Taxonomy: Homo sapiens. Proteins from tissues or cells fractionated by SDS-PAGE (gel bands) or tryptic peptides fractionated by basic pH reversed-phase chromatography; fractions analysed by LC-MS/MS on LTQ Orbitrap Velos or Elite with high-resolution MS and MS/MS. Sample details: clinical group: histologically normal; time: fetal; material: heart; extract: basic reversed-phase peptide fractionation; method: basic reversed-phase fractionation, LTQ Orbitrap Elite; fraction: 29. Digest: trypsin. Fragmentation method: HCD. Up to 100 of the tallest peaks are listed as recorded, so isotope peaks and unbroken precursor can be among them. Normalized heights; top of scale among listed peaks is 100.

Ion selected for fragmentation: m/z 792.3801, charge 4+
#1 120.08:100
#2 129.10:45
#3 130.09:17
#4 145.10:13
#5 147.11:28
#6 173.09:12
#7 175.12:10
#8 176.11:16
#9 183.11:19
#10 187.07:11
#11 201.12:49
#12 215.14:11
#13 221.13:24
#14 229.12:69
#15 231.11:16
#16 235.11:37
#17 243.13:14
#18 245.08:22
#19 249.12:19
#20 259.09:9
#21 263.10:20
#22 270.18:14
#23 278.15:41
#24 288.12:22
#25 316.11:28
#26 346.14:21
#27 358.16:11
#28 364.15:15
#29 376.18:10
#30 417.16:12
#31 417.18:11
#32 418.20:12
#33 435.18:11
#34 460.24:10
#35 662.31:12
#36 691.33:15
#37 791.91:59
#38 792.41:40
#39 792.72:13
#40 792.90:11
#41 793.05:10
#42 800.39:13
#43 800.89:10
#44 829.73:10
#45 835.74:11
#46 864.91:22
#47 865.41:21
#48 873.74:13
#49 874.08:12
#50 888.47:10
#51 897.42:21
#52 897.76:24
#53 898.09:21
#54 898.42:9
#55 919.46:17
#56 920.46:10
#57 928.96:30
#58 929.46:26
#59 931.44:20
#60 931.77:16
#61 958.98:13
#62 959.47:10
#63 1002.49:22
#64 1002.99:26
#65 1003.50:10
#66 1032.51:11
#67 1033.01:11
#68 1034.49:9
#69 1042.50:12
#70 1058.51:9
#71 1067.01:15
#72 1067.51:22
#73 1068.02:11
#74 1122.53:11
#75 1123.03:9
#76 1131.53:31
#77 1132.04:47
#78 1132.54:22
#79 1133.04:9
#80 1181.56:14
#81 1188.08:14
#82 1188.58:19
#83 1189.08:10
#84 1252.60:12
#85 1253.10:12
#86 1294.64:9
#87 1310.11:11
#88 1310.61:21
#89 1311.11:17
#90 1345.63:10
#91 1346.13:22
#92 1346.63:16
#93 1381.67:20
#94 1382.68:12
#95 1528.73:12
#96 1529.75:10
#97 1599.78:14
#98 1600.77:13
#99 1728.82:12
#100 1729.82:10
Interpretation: IDFTADQ(+0.98)IEEFKEAFSLFDRTPTGEMK (98%)
Modifications: deamidation on Q7
Elemental formula: C142H212N32O48S
Mass error: +1.9 ppm
Intensity explained: 79%
Protein match: Myosin light chain 4 (MYL4, P12829)
Measured neutral mass: 3165.491 Da
Residues whose order the peaks leave open: I1-D2, R20-T21, P22-E25
Fragment matches: 120.08: Imm-F, 129.10: y1-H2O, 130.09: y1-NH3, 145.10: int TA-CO, 147.11: y1, 173.09: int TA, 187.07: int AD, 201.12: a2, 215.14: int Q(+0.98)I-CO, 221.13: int FT-CO, 229.12: b2, 231.11: int FT-H2O, 235.11: int FS, 243.13: int Q(+0.98)I, 245.08: int DQ(+0.98), 249.12: int FT, 259.09: int EE, 263.10: int DF, 278.15: y2, 288.12: int TAD, 316.11: int ADQ(+0.98), 346.14: int DFT-H2O, 358.16: int DQ(+0.98)I, 364.15: int DFT, 376.18: b3, 417.16: int TADQ(+0.98), 435.18: int DFTA, 460.24: y8^2, 662.31: y6, 691.33: y12^2, 800.39: y14^2, 800.89: y14^2 isotope, 835.74: b21^3, 864.91: y15^2, 865.41: y15^2 isotope, 873.74: y22^3, 874.08: y22^3 isotope, 897.42: y23^3, 897.76: y23^3 isotope, 898.09: y23^3 2nd isotope, 898.42: y23^3 3rd isotope, 919.46: y8, 920.46: y8 isotope, 928.96: y16^2, 929.46: y16^2 isotope, 1002.49: y17^2, 1002.99: y17^2 isotope, 1003.50: y17^2 2nd isotope, 1034.49: y9, 1122.53: y19-H2O^2, 1123.03: y19-H2O^2 isotope, 1131.53: y19^2, 1132.04: y19^2 isotope, 1132.54: y19^2 2nd isotope, 1133.04: y19^2 3rd isotope, 1181.56: y10, 1188.08: y20^2, 1188.58: y20^2 isotope, 1189.08: y20^2 2nd isotope, 1252.60: y21^2, 1253.10: y21^2 isotope, 1294.64: y11, 1310.11: y22^2, 1310.61: y22^2 isotope, 1311.11: y22^2 2nd isotope, 1345.63: y23^2, 1346.13: y23^2 isotope, 1346.63: y23^2 2nd isotope, 1381.67: y12, 1382.68: y12 isotope, 1528.73: y13, 1529.75: y13 isotope, 1599.78: y14, 1600.77: y14 isotope, 1728.82: y15, 1729.82: y15 isotope